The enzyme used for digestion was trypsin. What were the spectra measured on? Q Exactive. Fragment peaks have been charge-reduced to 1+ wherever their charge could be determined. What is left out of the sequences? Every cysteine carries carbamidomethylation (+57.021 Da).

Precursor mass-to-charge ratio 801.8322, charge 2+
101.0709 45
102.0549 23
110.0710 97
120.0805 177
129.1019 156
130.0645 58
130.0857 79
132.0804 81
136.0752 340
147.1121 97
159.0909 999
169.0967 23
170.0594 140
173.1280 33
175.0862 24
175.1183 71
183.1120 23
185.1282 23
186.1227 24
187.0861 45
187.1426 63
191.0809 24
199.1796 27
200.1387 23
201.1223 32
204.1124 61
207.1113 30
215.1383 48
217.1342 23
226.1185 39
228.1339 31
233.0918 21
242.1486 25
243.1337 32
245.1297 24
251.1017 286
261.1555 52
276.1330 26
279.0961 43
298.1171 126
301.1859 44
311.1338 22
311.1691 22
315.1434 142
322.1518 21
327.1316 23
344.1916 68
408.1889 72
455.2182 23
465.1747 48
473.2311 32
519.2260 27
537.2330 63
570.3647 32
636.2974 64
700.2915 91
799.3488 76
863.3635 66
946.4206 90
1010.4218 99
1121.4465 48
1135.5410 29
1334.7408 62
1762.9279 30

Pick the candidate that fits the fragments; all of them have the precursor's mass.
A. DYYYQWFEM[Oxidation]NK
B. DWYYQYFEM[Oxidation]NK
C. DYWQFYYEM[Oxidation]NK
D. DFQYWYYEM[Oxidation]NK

C. The matched b and y ions number 5 for A, 5 for B, 9 for C and 6 for D.

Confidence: confident, 99%
Explained peaks: 101.0709 [Q immonium]; 102.0549 [E immonium]; 120.0805 [F immonium]; 129.1019 [y1-18]; 130.0857 [y1-17]; 136.0752 [Y immonium]; 147.1121 [y1]; 159.0909 [W immonium]; 251.1017 [a2]; 261.1555 [y2]; 276.1330 [int. QF]; 279.0961 [b2]; 315.1434 [int. WQ]; 327.1316 [int. YY]; 344.1916 [y3-64]; 408.1889 [y3]; 465.1747 [b3]; 473.2311 [y4-64]; 519.2260 [y4-18]; 537.2330 [y4]; 636.2974 [y5-64]; 700.2915 [y5]; 863.3635 [y6]; 946.4206 [y7-64]; 1010.4218 [y7]; 1121.4465 [y8-17]